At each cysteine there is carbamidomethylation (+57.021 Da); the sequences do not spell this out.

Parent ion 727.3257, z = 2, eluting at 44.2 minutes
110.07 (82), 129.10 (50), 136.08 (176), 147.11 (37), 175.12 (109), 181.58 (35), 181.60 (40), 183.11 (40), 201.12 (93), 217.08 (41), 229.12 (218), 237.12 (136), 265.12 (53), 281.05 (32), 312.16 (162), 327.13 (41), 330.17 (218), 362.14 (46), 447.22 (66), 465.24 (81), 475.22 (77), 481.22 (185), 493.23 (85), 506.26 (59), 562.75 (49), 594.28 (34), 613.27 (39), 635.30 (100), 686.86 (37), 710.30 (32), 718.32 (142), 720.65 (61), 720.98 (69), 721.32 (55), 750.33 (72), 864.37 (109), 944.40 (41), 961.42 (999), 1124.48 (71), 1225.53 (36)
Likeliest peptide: LDTYPNDETTER
Match confidence: almost certain
Formula: C60H92N16O26
Calculated mass: 1452.6369 Da
Backbone bonds with an ion: 8 of 11
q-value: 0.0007
Taxon: Homo sapiens
Termini: one end was not made by the enzyme
Order not shown by the fragments: L1-D2, T9-E11
Fragment assignments: y8 at 961.42; b2 at 229.12; b3 at 330.17; y8^2+ at 481.22; Y immonium at 136.08; b3-H2O at 312.16; p-H2O^2+ at 718.32; internal-TY-CO at 237.12; y7 at 864.37; y1 at 175.12; y5 at 635.30; a2 at 201.12; b4 at 493.23; a4 at 465.24; b4-H2O at 475.22; y6 at 750.33; y9 at 1124.48; y4 at 506.26; internal-TY at 265.12; y9^2+ at 562.75; internal-DT at 217.08; y8-NH3 at 944.40; internal-PND at 327.13; y10^2+ at 613.27; y10 at 1225.53

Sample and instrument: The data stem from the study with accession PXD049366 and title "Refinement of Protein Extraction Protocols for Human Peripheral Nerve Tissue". The sample analysed here came from Homo sapiens. Sample details: material: sural nerve tissue, fresh frozen; extract: RIPA buffer then 8 M urea, Bullet Blender; dose: 4700 µg tissue. The peptides result from digestion with trypsin. Note that the data were acquired on Orbitrap Eclipse with HCD fragmentation.